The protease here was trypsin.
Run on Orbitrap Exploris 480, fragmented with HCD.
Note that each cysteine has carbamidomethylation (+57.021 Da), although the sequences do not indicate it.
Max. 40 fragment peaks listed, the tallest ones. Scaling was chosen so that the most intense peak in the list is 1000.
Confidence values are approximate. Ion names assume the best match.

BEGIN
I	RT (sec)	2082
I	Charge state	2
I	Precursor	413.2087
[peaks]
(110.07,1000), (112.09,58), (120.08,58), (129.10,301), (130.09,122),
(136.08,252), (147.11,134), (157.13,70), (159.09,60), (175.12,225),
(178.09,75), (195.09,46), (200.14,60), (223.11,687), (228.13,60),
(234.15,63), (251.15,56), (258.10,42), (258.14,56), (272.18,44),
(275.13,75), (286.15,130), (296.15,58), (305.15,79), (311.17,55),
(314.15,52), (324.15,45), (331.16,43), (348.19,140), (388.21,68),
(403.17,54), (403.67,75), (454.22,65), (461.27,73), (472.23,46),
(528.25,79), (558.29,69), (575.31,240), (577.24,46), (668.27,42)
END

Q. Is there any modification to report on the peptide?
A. No, nothing to report.

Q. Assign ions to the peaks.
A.
y1: 147.11
y2: 234.15
y3: 348.19
y4: 461.27
y5: 575.31
y1-H2O: 129.10
y1-NH3: 130.09
y3-NH3: 331.16
y5-NH3: 558.29
a2: 223.11
imm Y: 136.08

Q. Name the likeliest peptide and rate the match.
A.
* SYNINSK (confidence 0.99)

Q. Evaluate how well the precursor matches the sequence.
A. Computed m/z 413.2087, giving 0.0 ppm error.

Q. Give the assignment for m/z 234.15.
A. m/z 234.15: y2, the last 2 residues (SK), charge 1+.